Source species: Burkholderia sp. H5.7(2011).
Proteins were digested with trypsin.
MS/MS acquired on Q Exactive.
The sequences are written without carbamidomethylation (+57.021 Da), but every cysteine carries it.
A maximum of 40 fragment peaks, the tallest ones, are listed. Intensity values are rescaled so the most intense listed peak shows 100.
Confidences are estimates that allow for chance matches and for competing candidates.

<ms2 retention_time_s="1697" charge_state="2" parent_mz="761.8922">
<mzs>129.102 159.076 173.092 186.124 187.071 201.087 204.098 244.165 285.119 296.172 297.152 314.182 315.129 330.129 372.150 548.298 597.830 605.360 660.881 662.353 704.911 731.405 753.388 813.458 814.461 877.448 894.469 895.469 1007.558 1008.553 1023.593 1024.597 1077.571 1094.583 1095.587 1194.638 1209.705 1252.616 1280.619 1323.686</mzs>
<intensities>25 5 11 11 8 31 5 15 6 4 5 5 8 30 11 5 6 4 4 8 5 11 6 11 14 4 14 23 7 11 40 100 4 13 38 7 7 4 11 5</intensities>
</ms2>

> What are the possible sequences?
AEEVSLYTTREPK
Reliability: very strong, 99%
Alternative assignments: none

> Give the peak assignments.
129.10,y1-H2O
173.09,a2
201.09,b2
244.17,y2
330.13,b3
731.41,y6
877.45,y7-NH3
894.47,y7
1007.56,y8
1094.58,y9

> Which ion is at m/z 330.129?
The peak at m/z 330.129 is assigned to b3, which represents the first 3 residues (AEE), charge 1+.

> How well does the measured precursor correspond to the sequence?
The m/z calculates to 761.8910, so the error is +1.5 ppm.

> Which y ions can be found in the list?
y2, y6, y7, y8 and y9.